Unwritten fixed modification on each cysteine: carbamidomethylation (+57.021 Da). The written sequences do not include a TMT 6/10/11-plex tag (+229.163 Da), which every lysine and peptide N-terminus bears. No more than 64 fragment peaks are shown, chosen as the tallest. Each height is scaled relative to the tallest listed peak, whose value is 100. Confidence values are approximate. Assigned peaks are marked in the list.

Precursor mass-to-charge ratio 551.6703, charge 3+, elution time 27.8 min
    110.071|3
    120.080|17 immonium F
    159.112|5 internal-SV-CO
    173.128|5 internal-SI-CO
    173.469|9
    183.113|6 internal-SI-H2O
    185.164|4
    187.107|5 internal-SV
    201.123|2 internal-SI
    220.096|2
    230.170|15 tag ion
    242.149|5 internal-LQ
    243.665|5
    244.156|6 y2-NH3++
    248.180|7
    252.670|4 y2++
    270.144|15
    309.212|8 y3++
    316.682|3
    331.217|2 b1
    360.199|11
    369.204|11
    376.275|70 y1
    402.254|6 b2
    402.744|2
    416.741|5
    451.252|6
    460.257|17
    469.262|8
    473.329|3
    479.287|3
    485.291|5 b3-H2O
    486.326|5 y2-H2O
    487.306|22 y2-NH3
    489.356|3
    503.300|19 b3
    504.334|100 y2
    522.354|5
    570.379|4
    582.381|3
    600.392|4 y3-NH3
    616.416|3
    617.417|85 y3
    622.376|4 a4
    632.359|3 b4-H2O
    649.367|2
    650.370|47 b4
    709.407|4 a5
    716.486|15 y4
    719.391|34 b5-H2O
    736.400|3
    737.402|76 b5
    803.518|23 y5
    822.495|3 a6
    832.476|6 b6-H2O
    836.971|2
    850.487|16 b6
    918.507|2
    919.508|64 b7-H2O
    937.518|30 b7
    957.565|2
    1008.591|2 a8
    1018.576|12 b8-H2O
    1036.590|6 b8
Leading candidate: TATFSISVLQK
Posterior probability: 0.99
Elemental formula: C70[13C]8H131N15[15N]2O21 | Mass error: -1.4 ppm | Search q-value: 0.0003 | From protein: ATP-dependent RNA helicase eIF4A (CTHT_0067210, G0SGQ7) | Residues: 75-85

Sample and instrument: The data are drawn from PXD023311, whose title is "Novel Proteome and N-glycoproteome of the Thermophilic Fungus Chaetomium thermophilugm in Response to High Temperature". Taxonomy: Thermochaetoides thermophila. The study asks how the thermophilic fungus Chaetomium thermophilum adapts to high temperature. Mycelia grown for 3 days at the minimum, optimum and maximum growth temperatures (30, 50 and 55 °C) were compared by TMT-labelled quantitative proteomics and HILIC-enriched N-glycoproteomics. Recorded for this sample: strain: CGMCC 3.17990; material: mycelium; medium: CCM medium; time: 3 days growth; temperature: 30, 50 and 55 °C mixed in one TMT set; fraction: 13. The protease used was trypsin. The peptide ions were fragmented by HCD; the mass spectrometer was Q Exactive Plus.